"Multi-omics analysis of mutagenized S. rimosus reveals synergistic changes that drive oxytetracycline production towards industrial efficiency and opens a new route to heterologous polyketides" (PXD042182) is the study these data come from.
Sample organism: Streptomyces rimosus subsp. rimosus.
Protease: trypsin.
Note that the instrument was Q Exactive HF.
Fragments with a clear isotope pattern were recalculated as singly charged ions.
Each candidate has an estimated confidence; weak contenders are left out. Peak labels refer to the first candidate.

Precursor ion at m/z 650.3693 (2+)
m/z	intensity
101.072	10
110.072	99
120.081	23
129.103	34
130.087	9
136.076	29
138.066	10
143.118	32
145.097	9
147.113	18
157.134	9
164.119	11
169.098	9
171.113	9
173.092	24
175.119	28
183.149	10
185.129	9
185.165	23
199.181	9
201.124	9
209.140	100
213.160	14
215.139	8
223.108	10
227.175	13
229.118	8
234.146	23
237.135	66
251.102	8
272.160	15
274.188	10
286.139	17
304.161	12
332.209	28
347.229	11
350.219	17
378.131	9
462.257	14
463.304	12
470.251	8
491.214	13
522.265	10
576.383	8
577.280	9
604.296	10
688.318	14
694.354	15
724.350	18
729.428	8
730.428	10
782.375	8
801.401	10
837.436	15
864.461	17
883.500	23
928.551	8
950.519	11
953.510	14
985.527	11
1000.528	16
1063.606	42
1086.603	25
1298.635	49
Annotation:
imm(H)	110.07
imm(F)	120.08
y1-H2O	129.10
y1-NH3	130.09
y1	147.11
int VL-CO	185.17
int LI-CO	199.18
int LS	201.12
a2	209.14
int VL	213.16
int LI	227.18
int DL	229.12
y2	234.15
b2	237.14
b3-H2O	332.21
y3	347.23
b3	350.22
int FDD	378.13
y4	462.26
b4	463.30
int IFDD	491.21
b5	576.38
y5	577.28
y6	724.35
y7	837.44
y8	950.52
b8	953.51
y9	1063.61
Candidate: HVLIIFDDLSK [0.99]
Calculated mass: 1298.7234 Da | Precursor error: +0.5 ppm | Bond coverage: 9 of 10 | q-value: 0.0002 | Protein: ATP synthase subunit alpha (atpA, A0ABY3Z0A8) | Protein's organism: Streptomyces rimosus